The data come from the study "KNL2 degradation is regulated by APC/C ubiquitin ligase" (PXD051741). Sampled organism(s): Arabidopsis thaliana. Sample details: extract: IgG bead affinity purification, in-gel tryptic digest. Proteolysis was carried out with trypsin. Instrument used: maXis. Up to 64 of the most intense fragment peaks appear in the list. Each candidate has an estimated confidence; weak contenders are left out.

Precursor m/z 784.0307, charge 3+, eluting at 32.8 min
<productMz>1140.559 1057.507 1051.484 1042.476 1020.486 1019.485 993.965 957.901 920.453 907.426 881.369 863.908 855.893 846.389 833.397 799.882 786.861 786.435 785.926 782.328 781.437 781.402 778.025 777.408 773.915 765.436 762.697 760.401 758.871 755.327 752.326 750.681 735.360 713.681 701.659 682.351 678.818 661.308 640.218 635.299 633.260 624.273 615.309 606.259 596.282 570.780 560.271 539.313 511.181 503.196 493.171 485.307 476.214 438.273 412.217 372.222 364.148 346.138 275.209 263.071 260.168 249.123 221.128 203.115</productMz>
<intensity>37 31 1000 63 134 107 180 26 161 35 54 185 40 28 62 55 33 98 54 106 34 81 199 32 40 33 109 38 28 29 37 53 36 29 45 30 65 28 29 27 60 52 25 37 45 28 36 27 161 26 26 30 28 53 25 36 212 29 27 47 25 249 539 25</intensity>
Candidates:
  TFDM(ox)IQEISESENKEDYKK [confident]
Mods: oxidation on M4
Molecular formula: C100H156N24O39S
Monoisotopic mass: 2349.0682 Da
Backbone bonds with an ion: 12 of 18
Residues the ladder does not order: T1-F2, S11-K14, E15-D16
Interpreted peaks: y2 275.209, y3 438.273, y5 682.351, y9 1140.559, y9(2+) 570.780, y10(2+) 635.299, y11(2+) 678.818, y12(2+) 735.360, y13(2+) 799.882, y14(2+) 863.908, y15(2+) 920.453, y16(2+) 993.965, y17(2+) 1051.484, b2 249.123, b3 364.148, b4 511.181, b5 624.273, b6 752.326, b7 881.369, y17-CH4SO(2+) 1019.485, y17-H2O(2+) 1042.476, b3-H2O 346.138, b4-H2O 493.171, b5-CH4SO 560.271, b5-H2O 606.259, a2 221.128, precursor-CH4SO(3+) 762.697, precursor-H2O(3+) 778.025, int(DM(ox)) 263.071